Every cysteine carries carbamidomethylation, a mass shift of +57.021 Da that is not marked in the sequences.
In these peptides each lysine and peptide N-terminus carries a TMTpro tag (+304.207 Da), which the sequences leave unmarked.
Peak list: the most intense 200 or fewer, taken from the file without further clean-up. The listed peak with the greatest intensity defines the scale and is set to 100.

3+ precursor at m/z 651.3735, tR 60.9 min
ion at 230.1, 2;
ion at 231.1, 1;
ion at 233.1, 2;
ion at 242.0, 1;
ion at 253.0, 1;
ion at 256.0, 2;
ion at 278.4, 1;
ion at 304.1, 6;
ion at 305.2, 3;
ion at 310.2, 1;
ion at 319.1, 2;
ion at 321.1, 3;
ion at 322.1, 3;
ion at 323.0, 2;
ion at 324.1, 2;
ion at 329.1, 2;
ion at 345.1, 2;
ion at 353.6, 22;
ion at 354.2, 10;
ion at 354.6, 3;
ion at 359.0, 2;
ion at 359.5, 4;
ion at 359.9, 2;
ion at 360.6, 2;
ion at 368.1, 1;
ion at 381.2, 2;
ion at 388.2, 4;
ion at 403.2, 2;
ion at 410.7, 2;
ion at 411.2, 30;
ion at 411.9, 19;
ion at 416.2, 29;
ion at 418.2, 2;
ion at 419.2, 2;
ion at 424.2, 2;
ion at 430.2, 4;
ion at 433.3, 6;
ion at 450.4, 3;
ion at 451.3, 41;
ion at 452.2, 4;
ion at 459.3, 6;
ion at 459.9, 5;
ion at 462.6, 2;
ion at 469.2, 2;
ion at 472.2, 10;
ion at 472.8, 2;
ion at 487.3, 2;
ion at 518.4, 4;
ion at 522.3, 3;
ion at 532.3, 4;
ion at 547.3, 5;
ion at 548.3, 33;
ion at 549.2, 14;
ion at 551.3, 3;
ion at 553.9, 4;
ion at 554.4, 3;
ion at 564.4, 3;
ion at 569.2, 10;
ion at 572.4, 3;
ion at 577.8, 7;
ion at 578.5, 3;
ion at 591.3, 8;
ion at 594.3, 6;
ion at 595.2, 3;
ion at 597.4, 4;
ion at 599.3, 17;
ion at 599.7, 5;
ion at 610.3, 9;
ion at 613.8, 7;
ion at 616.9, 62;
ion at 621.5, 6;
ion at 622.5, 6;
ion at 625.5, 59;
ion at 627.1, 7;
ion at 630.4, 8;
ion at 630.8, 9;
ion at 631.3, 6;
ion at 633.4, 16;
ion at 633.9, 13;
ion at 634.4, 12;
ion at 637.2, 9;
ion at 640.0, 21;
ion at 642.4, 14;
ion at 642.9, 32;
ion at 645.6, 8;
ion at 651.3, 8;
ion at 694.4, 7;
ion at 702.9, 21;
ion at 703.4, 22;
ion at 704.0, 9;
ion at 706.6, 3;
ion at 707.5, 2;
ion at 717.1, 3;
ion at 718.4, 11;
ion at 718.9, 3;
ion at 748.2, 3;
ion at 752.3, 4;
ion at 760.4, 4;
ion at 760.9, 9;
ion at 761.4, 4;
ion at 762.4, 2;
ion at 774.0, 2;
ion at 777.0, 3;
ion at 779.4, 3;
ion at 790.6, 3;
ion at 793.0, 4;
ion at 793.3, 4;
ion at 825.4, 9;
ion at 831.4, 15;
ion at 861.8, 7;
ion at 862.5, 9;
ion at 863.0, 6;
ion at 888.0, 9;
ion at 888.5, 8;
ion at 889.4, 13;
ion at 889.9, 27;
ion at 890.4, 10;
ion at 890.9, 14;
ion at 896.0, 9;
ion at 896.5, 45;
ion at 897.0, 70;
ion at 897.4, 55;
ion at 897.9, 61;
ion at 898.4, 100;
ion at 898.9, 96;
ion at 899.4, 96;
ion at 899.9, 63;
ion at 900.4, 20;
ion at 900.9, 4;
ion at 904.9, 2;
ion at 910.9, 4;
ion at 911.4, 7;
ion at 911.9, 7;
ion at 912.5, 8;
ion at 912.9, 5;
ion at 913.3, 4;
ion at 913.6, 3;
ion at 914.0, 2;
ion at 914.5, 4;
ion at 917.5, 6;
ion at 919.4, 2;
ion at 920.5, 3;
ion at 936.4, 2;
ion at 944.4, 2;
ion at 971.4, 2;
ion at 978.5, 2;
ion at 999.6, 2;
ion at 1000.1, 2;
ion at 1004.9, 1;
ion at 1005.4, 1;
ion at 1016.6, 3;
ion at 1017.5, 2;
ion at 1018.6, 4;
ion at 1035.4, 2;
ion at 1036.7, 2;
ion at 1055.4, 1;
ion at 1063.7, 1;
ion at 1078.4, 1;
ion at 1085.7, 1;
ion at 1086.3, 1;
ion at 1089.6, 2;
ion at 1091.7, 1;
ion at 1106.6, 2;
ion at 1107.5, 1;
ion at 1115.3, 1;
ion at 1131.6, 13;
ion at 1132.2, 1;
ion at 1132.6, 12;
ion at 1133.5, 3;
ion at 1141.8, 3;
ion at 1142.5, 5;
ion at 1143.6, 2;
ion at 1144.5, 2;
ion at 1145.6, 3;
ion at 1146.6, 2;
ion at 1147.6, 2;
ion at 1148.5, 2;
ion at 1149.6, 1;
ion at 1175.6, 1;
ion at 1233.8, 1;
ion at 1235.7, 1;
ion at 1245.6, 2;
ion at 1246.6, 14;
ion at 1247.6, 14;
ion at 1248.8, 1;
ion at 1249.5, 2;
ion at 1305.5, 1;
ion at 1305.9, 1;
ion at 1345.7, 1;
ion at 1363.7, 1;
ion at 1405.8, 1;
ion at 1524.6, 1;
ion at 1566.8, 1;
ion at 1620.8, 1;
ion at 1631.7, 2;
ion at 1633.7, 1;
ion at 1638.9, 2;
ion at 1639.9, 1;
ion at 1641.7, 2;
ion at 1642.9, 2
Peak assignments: 411.2 y4 2+, 433.3 b1, 518.4 y6 2+, 548.3 b2, 549.2 b2 isotope, 553.9 y7 2+, 630.4 b3-NH3, 645.6 p-H2O 3+, 702.9 y10 2+, 706.6 y3, 718.4 b4, 760.9 y11 2+, 889.9 b11 2+, 917.5 b6, 936.4 y5, 1016.6 b7, 1017.5 b7 isotope, 1131.6 b8, 1246.6 b9
Rank 1: QDVAQAVDDVKR
Est. probability: 99%
Modifications: only the fixed ones
Formula: C71[13C]14H144N20[15N]4O27
Calculated monoisotopic mass: 1951.0984 Da
Error: +0.1 ppm
Bond coverage: 9 of 11
Protein match: non-specific serine/threonine protein kinase (KY5_3300c, A0A291Q9T1)
Residues: 329-340
Species: Streptomyces formicae
Precursor neutral mass: 1951.099 Da
Order taken from the database: V3-A4, V10-K11

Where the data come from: Organism of origin: Streptomyces formicae. Enzyme: trypsin. The instrument was Orbitrap Eclipse, and the fragmentation method was CID. MS2 resolution: low (0.5 m/z tolerance).